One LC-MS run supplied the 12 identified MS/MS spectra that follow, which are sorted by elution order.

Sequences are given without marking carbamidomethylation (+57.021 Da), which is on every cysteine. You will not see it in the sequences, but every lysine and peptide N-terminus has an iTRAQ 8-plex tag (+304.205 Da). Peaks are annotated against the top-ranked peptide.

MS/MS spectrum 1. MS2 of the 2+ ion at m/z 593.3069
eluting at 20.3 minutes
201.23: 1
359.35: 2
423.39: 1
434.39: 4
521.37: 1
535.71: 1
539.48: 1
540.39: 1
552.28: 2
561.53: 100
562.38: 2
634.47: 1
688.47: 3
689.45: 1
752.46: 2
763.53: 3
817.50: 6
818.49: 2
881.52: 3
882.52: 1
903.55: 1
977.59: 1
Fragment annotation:
y4: 552.28
y6 +SI: 752.46
b1 +E: 434.39
b2 +S: 521.37
b3 +I: 634.47
b4 +E: 763.53
Putative peptide: ESIETM[Oxidation]R (0.90)
Backbone bonds with an ion: 4 of 6; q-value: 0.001; Stretches of unproven order: T5-R7

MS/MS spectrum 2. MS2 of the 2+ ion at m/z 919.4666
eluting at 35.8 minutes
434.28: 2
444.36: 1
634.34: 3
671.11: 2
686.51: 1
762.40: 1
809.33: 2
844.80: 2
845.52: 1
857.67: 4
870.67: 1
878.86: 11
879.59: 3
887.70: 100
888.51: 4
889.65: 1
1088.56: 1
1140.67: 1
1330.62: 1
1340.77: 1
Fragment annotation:
y3 +RLR: 444.36
y5 +LE: 686.51
b1 +E: 434.28
b3 +AE: 634.34
b4 +Q: 762.40
Putative peptide: EAEQM[Oxidation]GGELERLR (0.90)
Backbone bonds with an ion: 5 of 12; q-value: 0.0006; Source protein: Nuclear mitotic apparatus protein 1 (Numa1, F1LW91); Stretches of unproven order: A2-E3, M5-E8, L9-E10, R11-R13

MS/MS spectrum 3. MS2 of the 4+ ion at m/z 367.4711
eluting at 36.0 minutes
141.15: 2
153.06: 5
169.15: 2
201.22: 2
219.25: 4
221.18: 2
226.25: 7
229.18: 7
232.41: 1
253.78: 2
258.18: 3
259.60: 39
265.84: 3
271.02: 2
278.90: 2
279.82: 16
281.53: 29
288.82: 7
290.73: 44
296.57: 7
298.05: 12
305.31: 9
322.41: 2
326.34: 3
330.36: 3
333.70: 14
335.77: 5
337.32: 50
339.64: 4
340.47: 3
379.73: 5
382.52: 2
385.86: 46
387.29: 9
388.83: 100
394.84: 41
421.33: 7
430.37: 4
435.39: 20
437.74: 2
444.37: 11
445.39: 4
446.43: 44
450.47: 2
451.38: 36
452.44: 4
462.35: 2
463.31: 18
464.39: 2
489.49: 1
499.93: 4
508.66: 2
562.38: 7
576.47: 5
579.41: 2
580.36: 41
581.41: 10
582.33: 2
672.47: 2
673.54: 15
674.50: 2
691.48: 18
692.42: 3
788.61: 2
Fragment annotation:
y1 +K: 451.38
y1++: 226.25
y2 +E: 580.36
y2++: 290.73
y4++ +PV: 388.83
y5++ +D: 446.43
b2 +GT: 463.31
b3 +L: 576.47
b4 +D: 691.48
b5++ +P: 394.84
b6++ +V: 444.37
y2-H2O: 562.38
b4-H2O: 673.54
b4-H2O++: 337.32
b5-H2O++: 385.86
a2 or b6-H2O++: 435.39
y1 iso1: 452.44
b2 iso1: 464.39
y2 iso1: 581.41
b4-H2O iso1: 674.50
b4 iso1: 692.42
Putative peptide: GTLDPVEK (0.98)
Backbone bonds with an ion: 6 of 7; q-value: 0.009; Stretches of unproven order: G1-T2

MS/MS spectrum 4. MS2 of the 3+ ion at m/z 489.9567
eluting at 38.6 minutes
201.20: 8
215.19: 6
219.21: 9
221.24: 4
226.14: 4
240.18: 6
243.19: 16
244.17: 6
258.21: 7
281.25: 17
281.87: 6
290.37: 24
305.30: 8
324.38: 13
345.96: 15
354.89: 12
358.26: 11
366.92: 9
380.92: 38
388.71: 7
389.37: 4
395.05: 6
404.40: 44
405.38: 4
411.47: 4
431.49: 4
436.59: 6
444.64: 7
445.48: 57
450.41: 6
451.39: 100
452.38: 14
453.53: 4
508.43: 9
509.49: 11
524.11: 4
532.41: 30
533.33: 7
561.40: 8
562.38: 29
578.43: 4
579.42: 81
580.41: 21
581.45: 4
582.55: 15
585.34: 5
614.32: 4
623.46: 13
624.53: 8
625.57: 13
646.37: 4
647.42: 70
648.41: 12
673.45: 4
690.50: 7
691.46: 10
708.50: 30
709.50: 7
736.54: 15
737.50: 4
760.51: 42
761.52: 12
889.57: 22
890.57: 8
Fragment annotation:
y1 +K: 451.39
y2 +Q: 579.42
y2++: 290.37
y3 +E: 708.50
y3++: 354.89
y4++ +L: 411.47
b1 +V: 404.40
b2 +Q: 532.41
b3 +D: 647.42
b3++: 324.38
b4 +L: 760.51
b4++: 380.92
b5 +E: 889.57
b5++: 445.48
b6++ +Q: 509.49
y2-H2O: 561.40
y2-NH3: 562.38
y3-H2O: 690.50
y3-NH3: 691.46
b1 iso1: 405.38
y1 iso1: 452.38
b2 iso1: 533.33
y2 iso1: 580.41
b3 iso1: 648.41
y3 iso1: 709.50
b4 iso1: 761.52
b5 iso1: 890.57
Putative peptide: VQDLEQK (0.99)
Backbone bonds with an ion: 6 of 6; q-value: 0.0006; Source protein: Signal transducer and activator of transcription 3 (Stat3, P52631); Stretches of unproven order: none

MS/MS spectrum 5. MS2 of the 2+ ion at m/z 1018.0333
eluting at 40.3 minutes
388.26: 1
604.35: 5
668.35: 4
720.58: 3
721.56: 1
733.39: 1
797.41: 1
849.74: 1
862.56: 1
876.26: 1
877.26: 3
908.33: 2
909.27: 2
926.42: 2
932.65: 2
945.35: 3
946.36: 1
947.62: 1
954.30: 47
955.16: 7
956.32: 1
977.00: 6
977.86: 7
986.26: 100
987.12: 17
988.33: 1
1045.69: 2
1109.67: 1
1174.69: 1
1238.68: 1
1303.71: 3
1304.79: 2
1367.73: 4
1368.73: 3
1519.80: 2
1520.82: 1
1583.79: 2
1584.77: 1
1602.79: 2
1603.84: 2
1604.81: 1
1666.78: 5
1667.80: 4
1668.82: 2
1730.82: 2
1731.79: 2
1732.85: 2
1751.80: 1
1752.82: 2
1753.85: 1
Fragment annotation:
y3 +KLR: 720.58
y8: 1367.73
b3 +M[Oxidation]TD: 668.35
b4 +E: 797.41
b5 +E: 926.42
b9-NH3: 1730.82
y3 iso1: 721.56
y8 iso1: 1368.73
b9-NH3 iso1: 1731.79
Putative peptide: M[Oxidation]TDEEIM[Oxidation]EKLR (0.90)
Backbone bonds with an ion: 4 of 10; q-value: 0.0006; Source protein: Serine/threonine-protein kinase PAK 2 (Pak2, Q64303); Stretches of unproven order: M1-D3, I6-E8, K9-R11

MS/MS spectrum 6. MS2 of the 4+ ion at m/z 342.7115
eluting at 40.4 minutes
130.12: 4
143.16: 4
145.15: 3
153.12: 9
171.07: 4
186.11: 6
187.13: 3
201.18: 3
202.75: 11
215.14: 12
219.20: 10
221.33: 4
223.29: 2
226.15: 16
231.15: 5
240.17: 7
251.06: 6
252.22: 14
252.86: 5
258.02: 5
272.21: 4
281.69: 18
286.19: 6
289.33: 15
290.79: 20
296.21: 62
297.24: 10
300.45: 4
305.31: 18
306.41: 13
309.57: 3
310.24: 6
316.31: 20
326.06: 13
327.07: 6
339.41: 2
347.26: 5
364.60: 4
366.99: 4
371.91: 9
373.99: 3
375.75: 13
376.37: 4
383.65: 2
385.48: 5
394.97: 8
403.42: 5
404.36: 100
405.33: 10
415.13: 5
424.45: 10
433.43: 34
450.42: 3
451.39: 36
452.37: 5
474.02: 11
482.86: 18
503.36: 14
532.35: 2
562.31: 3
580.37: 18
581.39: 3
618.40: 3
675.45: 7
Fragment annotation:
y1 +K: 451.39
y2 +E: 580.37
y2++: 290.79
y4++ +GL: 375.75
y5++ +D: 433.43
y6++ +V: 482.86
b1 +V: 404.36
b2 +V: 503.36
b3 +D: 618.40
b5++ +GL: 394.97
y5-H2O++: 424.45
b1 iso1: 405.33
y1 iso1: 452.37
y2 iso1: 581.39
Putative peptide: VVDGLEK (0.90)
Backbone bonds with an ion: 5 of 6; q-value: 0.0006; Source protein: Catechol O-methyltransferase (Comt, P22734); Stretches of unproven order: G4-L5

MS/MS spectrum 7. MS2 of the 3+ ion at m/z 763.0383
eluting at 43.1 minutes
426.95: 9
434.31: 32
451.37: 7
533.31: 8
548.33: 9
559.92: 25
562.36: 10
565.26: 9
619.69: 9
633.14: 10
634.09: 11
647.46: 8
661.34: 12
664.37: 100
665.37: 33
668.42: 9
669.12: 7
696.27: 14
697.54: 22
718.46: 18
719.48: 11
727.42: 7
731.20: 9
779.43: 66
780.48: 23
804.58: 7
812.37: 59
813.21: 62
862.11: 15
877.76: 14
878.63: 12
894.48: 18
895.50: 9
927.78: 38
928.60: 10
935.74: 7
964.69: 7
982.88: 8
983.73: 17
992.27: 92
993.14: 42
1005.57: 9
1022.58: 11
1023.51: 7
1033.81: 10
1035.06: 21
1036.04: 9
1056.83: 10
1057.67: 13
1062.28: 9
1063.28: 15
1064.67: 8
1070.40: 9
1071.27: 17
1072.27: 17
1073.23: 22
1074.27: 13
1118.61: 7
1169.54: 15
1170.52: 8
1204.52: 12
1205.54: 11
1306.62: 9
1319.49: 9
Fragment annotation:
y4: 565.26
y5 +V: 664.37
y6 +D: 779.43
y7 +D: 894.48
y8 +Q: 1022.58
y9 +F: 1169.54
y10 +H: 1306.62
y11++ +E: 718.46
y14++ +VYR: 927.78
b1 +E: 434.31
b2 +V: 533.31
b4++ +YR: 426.95
b6 +EH: 1118.61
b6++: 559.92
b8++ +FQ: 697.54
b10++ +DD: 812.37
b11++ +V: 862.11
b12++ +F: 935.74
b13++ +N: 992.27
y4-NH3: 548.33
b5-NH3: 964.69
b13-H2O++: 983.73
a3: 668.42
y5 iso1: 665.37
y6 iso1: 780.48
y7 iso1: 895.50
y8 iso1: 1023.51
y9 iso1: 1170.52
Putative peptide: EVYREHFQDDVFNER (0.99)
Backbone bonds with an ion: 12 of 14; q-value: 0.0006; Source protein: Nicotinamide phosphoribosyltransferase (Nampt, Q80Z29); Stretches of unproven order: Y3-R4, E14-R15

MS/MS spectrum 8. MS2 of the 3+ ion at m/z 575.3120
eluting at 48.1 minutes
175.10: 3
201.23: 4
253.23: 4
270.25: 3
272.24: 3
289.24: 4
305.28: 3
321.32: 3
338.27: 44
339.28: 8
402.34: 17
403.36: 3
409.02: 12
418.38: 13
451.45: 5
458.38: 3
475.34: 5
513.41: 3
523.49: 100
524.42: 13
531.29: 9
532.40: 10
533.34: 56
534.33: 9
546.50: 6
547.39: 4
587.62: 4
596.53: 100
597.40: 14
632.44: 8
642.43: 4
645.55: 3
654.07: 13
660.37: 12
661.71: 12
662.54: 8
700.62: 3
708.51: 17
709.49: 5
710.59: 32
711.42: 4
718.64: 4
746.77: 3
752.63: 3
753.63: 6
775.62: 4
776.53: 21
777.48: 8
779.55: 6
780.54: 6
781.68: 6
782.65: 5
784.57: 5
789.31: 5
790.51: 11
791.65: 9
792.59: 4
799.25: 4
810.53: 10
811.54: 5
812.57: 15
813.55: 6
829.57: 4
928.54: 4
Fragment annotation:
y1 +R: 175.10
y3 +GG: 289.24
y4 +I: 402.34
y5 +E: 531.29
y6 +E: 660.37
y7++ +R: 409.02
y10++ +VFE: 596.53
y11++ +D: 654.07
b1 +I: 418.38
b2 +D: 533.34
b3 +V: 632.44
b4 +F: 779.55
b8++: 661.71
b11++ +IGG: 775.62
y5-H2O: 513.41
y4 iso1: 403.36
b2 iso1: 534.33
Putative peptide: IDVFEREEIGGR (0.99)
Backbone bonds with an ion: 10 of 11; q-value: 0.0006; Source protein: Prenylcysteine oxidase 1 (Pcyox1, Q99ML5); Stretches of unproven order: none

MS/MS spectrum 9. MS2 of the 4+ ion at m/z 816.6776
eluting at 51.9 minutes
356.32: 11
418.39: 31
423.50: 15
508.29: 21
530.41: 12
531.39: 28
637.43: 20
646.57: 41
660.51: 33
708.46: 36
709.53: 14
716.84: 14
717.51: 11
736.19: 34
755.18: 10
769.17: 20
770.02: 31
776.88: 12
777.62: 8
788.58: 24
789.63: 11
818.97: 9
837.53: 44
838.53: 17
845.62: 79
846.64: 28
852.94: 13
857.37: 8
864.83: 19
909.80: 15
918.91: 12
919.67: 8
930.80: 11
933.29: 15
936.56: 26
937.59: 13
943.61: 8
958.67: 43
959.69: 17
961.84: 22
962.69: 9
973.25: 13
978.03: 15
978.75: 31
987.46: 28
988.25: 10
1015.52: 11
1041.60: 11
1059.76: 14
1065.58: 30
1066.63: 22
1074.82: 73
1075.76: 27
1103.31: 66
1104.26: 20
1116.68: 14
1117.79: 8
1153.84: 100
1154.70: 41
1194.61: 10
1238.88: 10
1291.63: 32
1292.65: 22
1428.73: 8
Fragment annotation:
y4: 508.29
y5 +E: 637.43
y6 +A: 708.46
y7 +E: 837.53
y8 +V: 936.56
y9 +E: 1065.58
y10 +E: 1194.61
y11 +P: 1291.63
y11++: 646.57
y12 +H: 1428.73
y15++ +VLS: 864.83
y16++ +H: 933.29
y17++ +G: 961.84
y19++ +PE: 1074.82
y19+++: 716.84
y20++ +G: 1103.31
y21++ +T: 1153.84
y23++ +GI: 1238.88
b1 +L: 418.39
b2 +L: 531.39
b3 +E: 660.51
b4 +Q: 788.58
b5 +G: 845.62
b6 +I: 958.67
b7 +T: 1059.76
b8 +G: 1116.68
b12++: 769.17
b15++ +VLS: 918.91
b16++ +H: 987.46
b15-H2O++: 909.80
y6 iso1: 709.53
b4 iso1: 789.63
y7 iso1: 838.53
b5 iso1: 846.64
y8 iso1: 937.59
b6 iso1: 959.69
y9 iso1: 1066.63
b8 iso1: 1117.79
y11 iso1: 1292.65
Putative peptide: LLEQGITGPEGHVLSHPEEVEAEAVYR (0.99)
Backbone bonds with an ion: 20 of 26; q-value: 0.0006; Source protein: Dihydropyrimidinase-related protein 4 (Dpysl4, Q62951); Stretches of unproven order: P9-E10, V13-S15, A24-R27

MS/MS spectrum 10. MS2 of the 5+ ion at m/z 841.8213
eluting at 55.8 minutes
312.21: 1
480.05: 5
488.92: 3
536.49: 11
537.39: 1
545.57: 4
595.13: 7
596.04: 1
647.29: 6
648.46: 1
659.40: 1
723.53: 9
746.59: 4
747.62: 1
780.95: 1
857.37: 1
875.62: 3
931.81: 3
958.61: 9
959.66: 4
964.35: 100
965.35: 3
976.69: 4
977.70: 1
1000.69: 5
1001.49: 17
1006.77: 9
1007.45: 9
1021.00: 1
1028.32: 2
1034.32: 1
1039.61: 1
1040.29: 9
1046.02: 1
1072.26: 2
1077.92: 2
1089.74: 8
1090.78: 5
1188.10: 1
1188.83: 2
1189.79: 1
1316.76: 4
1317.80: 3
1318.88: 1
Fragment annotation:
y19++: 1001.49
y26+++: 931.81
y28+++ +QP: 1006.77
b4: 746.59
b5 +E: 875.62
b6 +T: 976.69
b6++: 488.92
b7 +L: 1089.74
b7++: 545.57
b8 +V: 1188.83
b9 +Q: 1316.76
b6-H2O: 958.61
b4 iso1: 747.62
b6 iso1: 977.70
b7 iso1: 1090.78
b9 iso1: 1317.80
Putative peptide: TLQVETLVQPPESCTESAAFGDTLHIHYTGSLADGR (0.90)
Backbone bonds with an ion: 8 of 35; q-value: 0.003; Source protein: peptidylprolyl isomerase (Fkbp11, A6KCA2); Stretches of unproven order: T1-V4, P11-S17, A18-R36

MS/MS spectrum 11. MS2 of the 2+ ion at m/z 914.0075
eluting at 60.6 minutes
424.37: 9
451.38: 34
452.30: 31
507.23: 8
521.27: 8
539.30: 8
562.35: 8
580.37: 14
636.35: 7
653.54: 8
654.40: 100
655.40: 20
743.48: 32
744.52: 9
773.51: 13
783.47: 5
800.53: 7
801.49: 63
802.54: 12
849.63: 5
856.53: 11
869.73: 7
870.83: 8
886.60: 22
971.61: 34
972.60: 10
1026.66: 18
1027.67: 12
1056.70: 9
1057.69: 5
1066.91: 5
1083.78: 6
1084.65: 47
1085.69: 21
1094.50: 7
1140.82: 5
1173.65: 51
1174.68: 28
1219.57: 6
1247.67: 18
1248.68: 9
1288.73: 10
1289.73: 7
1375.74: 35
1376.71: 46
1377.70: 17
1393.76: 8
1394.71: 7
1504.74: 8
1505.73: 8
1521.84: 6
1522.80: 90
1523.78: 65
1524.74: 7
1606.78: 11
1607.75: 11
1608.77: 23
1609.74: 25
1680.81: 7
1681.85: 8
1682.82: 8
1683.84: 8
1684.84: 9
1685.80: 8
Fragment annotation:
y1 +K: 451.38
y2 +E: 580.37
y3 +Y: 743.48
y4 +L: 856.53
y6 +LG: 1026.66
y7 +F: 1173.65
y8 +D: 1288.73
y9 +S: 1375.74
b2 +FS: 539.30
b3 +D: 654.40
b4 +F: 801.49
b6 +LG: 971.61
b7 +L: 1084.65
b8 +Y: 1247.67
b9 +E: 1376.71
y2-H2O: 562.35
b2-H2O: 521.27
b3-H2O: 636.35
b4-H2O: 783.47
a1: 424.37
a4: 773.51
b3 iso1: 655.40
y3 iso1: 744.52
b4 iso1: 802.54
b6 iso1: 972.60
y6 iso1: 1027.67
b7 iso1: 1085.69
y7 iso1: 1174.68
b8 iso1: 1248.68
y8 iso1: 1289.73
b9 iso1: 1377.70
Putative peptide: FSDFLGLYEK (0.99)
Backbone bonds with an ion: 8 of 9; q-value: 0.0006; Source protein: Sorting nexin-1 (Snx1, Q99N27); Stretches of unproven order: L5-G6

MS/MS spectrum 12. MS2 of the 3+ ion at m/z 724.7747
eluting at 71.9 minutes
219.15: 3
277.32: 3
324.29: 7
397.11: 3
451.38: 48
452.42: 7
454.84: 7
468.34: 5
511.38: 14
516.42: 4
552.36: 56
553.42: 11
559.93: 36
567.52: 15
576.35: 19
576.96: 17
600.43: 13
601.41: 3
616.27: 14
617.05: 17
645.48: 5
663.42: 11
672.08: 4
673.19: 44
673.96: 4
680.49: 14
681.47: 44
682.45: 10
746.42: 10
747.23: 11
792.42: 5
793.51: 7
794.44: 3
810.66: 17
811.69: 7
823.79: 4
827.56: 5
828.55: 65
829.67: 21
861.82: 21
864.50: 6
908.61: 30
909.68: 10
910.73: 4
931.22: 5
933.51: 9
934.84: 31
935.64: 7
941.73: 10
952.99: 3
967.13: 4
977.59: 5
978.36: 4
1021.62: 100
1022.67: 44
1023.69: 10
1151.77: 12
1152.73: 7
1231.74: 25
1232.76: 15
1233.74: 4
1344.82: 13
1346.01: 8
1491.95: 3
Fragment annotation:
y1 +K: 451.38
y2 +T: 552.36
y3 +E: 681.47
y4 +F: 828.55
y5 +L: 941.73
y7 +PL: 1151.77
y7++: 576.35
y10++ +LDI: 747.23
b1 +Y: 468.34
b3 +VI: 680.49
b4 +L: 793.51
b5 +D: 908.61
b5++: 454.84
b6 +I: 1021.62
b6++: 511.38
b7++ +P: 559.93
b8 +L: 1231.74
b8++: 616.27
b9 +L: 1344.82
b9++: 673.19
b10 +F: 1491.95
b10++: 746.42
b12++ +ET: 861.82
y3-H2O: 663.42
b2 or y7-H2O++: 567.52
y1 iso1: 452.42
y2 iso1: 553.42
y3 iso1: 682.45
b4 iso1: 794.44
y4 iso1: 829.67
b5 iso1: 909.68
b6 iso1: 1022.67
y7 iso1: 1152.73
b8 iso1: 1232.76
b9 iso1: 1346.01
Putative peptide: YVILDIPLLFETK (0.99)
Backbone bonds with an ion: 11 of 12; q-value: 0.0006; Source protein: Dephospho-CoA kinase domain-containing protein (Dcakd, Q6AY55); Stretches of unproven order: V2-I3

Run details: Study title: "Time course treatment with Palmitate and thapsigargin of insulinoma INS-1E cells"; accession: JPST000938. The material is from Rattus rattus. Experimental condition: material: INS-1E insulinoma cells; strain: INS-1E. Proteins were subjected to digestion with trypsin. The instrument was LTQ Orbitrap Velos, and the fragmentation method was CID. Fragments were measured at unit resolution, so match them within 0.5 m/z.